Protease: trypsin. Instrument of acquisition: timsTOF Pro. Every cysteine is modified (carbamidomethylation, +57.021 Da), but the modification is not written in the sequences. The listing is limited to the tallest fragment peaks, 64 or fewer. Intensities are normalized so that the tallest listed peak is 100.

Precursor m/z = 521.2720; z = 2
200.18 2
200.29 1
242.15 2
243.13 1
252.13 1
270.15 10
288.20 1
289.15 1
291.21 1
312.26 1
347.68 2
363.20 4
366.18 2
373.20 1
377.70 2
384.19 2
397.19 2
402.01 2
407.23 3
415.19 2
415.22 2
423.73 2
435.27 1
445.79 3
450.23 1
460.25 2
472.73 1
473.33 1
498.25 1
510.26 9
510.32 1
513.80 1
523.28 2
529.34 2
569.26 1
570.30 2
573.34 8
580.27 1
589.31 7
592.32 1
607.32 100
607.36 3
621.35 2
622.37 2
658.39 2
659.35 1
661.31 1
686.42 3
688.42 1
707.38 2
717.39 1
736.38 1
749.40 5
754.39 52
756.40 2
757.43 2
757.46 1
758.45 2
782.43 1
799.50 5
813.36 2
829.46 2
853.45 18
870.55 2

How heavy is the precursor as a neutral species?
1040.529 Da. Working: subtract the proton mass 1.00728 from the m/z, then multiply by 2.

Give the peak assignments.
363.20 [y3+], 510.26 [y4+], 607.32 [y5+], 754.39 [y6+], 377.70 [y6++], 853.45 [y7+], 589.31 [y5-H2O+], 736.38 [y6-H2O+], 270.15 [b3-H2O+]

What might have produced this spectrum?
STVFPFSTR - confident

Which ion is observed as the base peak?
You are looking at y5+ at m/z 607.32, which corresponds to the last 5 residues (PFSTR), charge 1+.